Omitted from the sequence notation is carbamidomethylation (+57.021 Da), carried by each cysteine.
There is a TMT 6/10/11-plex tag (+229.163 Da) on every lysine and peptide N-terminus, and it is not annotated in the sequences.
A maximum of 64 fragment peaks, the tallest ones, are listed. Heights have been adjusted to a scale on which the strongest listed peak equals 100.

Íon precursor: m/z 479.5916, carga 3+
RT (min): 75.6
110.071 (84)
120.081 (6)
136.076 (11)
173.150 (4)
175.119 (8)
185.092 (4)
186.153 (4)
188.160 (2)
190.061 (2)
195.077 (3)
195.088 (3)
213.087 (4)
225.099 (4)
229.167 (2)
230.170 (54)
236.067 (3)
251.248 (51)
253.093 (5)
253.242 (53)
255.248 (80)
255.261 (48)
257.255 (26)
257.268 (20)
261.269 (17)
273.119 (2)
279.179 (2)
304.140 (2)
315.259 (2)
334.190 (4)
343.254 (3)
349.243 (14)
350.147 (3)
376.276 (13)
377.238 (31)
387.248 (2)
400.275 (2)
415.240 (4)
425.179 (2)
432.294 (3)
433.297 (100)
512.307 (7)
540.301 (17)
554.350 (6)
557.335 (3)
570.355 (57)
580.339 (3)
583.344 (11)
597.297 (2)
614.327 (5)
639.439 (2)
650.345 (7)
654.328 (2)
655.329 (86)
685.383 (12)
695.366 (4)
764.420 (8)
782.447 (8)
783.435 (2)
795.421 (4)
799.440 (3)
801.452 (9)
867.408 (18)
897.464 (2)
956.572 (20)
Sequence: FYDPDHGK, 0.99
Theoretical neutral mass: 1435.7502 Da; Precursor mass error: +2.0 ppm; Bonds covered: 7 of 7; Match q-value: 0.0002
Peak annotations: {"433.297": "y_2", "655.329": "b_3", "110.071": "imm H", "570.355": "y_3", "230.170": "whole tag", "377.238": "b_1", "867.408": "b_5", "540.301": "b_2", "349.243": "a_1", "376.276": "y_1", "685.383": "y_4", "136.076": "imm Y", "764.420": "y_5-H2O", "512.307": "a_2", "120.081": "imm F", "253.093": "int. DH", "334.190": "y_4-H2O++", "185.092": "int. DP-CO", "225.099": "int. DH-CO", "213.087": "int. DP", "350.147": "int. PDH", "195.088": "int. HG", "897.464": "y_6"}

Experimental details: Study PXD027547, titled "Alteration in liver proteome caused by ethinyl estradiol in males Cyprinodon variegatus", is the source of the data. The sample was obtained from Cyprinodon variegatus. Conditions of this sample: run type: fraction series; material: liver; sex: male; TMT mix: 5 ethinyl estradiol 100 ng/L pools and 5 solvent control (DMSO) pools; time: 7 days exposure. Protease for the digest: trypsin. Run on LTQ Orbitrap Elite.